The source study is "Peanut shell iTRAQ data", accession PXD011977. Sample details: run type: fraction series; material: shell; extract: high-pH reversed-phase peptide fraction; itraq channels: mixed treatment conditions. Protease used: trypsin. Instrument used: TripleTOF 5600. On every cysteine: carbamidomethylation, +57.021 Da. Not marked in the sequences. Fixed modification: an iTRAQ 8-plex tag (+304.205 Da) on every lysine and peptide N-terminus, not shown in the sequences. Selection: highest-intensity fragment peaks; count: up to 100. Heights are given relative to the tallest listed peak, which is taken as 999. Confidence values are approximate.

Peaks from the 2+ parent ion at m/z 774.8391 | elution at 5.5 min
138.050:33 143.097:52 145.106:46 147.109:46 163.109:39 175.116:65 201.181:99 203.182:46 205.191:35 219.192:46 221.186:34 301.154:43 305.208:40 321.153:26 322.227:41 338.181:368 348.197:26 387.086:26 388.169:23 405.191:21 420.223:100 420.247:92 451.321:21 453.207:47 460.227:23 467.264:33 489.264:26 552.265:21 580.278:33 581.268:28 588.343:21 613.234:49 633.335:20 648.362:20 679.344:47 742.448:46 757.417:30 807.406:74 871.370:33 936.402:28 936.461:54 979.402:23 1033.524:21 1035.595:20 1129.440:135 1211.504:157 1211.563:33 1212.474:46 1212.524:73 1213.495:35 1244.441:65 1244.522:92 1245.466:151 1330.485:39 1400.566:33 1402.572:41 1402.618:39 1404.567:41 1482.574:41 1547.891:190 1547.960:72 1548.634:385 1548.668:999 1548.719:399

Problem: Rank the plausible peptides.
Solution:
- DCVQECDYR (prob. 0.99)

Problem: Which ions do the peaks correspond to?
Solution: {"175.116": "y1 +R", "338.181": "y2 +Y", "453.207": "y3 +D", "613.234": "y4 +C", "1129.440": "y8", "420.247": "b1 +D", "580.278": "b2 +C", "679.344": "b3 +V", "807.406": "b4 +Q", "1211.504": "b7 +ECD", "321.153": "y2-NH3", "552.265": "a2", "1548.668": "precursor", "388.169": "internal CVQ"}

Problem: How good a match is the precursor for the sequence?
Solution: Calculated m/z 774.8398 implies an error of -1.0 ppm.

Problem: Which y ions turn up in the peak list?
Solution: y1, y2, y3, y4 and y8.

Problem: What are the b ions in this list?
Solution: b1, b2, b3, b4 and b7.